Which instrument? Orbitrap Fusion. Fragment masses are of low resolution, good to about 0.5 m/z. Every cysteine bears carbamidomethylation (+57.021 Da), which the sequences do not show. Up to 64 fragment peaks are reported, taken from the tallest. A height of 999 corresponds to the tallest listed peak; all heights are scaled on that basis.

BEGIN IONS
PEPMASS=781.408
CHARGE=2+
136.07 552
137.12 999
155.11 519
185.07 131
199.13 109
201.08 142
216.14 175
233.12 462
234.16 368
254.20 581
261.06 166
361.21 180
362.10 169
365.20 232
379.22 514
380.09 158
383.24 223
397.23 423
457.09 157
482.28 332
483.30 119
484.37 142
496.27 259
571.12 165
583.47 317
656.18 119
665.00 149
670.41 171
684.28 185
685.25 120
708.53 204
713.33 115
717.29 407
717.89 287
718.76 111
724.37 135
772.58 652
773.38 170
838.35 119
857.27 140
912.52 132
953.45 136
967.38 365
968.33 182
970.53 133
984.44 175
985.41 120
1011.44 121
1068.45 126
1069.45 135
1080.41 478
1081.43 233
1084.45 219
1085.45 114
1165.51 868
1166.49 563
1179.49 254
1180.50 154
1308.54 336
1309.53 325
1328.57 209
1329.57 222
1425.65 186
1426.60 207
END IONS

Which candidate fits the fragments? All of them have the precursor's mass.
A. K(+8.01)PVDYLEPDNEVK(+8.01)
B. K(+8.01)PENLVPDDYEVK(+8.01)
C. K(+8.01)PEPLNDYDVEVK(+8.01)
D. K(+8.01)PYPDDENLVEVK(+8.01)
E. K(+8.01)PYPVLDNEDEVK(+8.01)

Option D: K(+8.01)PYPDDENLVEVK(+8.01). Match counts for b and y ions: 12 for A, 11 for B, 13 for C, 21 for D and 14 for E.

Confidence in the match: very strong
Peak identities: {"136.07": "Imm-Y", "137.12": "y1-H2O", "155.11": "y1", "216.14": "b2-H2O", "254.20": "y2", "365.20": "y3-H2O", "379.22": "b3-H2O", "383.24": "y3", "397.23": "b3", "482.28": "y4", "483.30": "y4 isotope", "484.37": "b8++", "583.47": "y10++", "665.00": "y11++", "713.33": "y12++", "724.37": "b6", "772.58": "p-H2O++", "838.35": "y7", "953.45": "y8", "967.38": "b8", "968.33": "b8 isotope", "1068.45": "y9", "1080.41": "b9", "1081.43": "b9 isotope", "1165.51": "y10", "1166.49": "y10 isotope", "1179.49": "b10", "1180.50": "b10 isotope", "1308.54": "b11", "1309.53": "b11 isotope", "1328.57": "y11", "1425.65": "y12", "1426.60": "y12 isotope"}